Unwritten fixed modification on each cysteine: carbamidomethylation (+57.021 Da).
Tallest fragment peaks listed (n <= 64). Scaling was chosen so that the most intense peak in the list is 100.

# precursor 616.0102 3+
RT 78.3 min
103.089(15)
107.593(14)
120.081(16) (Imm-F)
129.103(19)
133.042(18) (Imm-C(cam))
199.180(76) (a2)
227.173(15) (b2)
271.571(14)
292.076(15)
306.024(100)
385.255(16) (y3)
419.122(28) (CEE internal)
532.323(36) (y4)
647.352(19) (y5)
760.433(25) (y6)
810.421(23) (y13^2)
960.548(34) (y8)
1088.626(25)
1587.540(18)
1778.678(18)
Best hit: LLCEELKSLLDFLPR [0.99]
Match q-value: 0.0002; Protein match: Protein transport protein Sec24C (SEC24C, P53992); Location: 522-536; Organism: Homo sapiens; Observed mass: 1845.009 Da

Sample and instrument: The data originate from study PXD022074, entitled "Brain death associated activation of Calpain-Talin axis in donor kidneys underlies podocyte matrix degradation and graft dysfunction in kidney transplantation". The sample derives from Homo sapiens. Sample details: run type: fraction series; material: kidney cortex biopsy, pooled; fraction: gel slice 07. Digestion: trypsin. Note that the instrument was Q Exactive HF.